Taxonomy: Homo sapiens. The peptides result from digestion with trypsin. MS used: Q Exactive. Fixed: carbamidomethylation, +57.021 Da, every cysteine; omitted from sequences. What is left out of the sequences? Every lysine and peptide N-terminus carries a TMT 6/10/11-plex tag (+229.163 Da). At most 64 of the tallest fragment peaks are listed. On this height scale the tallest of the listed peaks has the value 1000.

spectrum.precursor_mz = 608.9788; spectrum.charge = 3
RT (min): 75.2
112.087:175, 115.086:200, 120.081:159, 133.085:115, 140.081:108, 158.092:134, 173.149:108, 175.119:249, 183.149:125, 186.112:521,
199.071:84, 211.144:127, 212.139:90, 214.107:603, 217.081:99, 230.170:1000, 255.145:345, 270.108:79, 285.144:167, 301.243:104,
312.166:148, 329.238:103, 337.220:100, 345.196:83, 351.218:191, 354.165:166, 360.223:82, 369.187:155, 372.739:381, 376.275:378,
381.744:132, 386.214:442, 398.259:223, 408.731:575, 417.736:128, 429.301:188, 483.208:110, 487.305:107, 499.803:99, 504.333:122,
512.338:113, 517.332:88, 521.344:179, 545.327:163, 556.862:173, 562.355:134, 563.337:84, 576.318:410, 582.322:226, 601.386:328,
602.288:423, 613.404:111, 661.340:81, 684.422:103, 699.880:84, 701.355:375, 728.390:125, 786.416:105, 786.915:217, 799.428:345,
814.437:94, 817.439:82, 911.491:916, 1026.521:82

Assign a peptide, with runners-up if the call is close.
VS(+79.97)FRDPLVSEGGPR
Posterior probability: 99%

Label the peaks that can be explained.
112.087 → immonium R-NH3
120.081 → immonium F
158.092 → y1-NH3
175.119 → y1
183.149 → internal PL-CO
199.071 → internal SE-H2O
211.144 → internal PL
217.081 → internal SE
230.170 → tag ion
255.145 → y2-NH3
301.243 → a1
312.166 → y3-NH3
329.238 → b1
351.218 → b4-H3PO4^2
369.187 → y4-NH3
386.214 → y4
398.259 → b2-H3PO4
408.731 → b5-H3PO4^2
545.327 → b3-H3PO4
563.337 → b8-H3PO4^2
576.318 → precursor-H3PO4^3
602.288 → y6
699.880 → b11-H3PO4^2
701.355 → y7
728.390 → b12-H3PO4^2
814.437 → y8
911.491 → y9
1026.521 → y10

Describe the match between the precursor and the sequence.
Calculated m/z: 608.9784; error: +0.6 ppm.

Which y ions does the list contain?
y1, y4, y6, y7, y8, y9 and y10.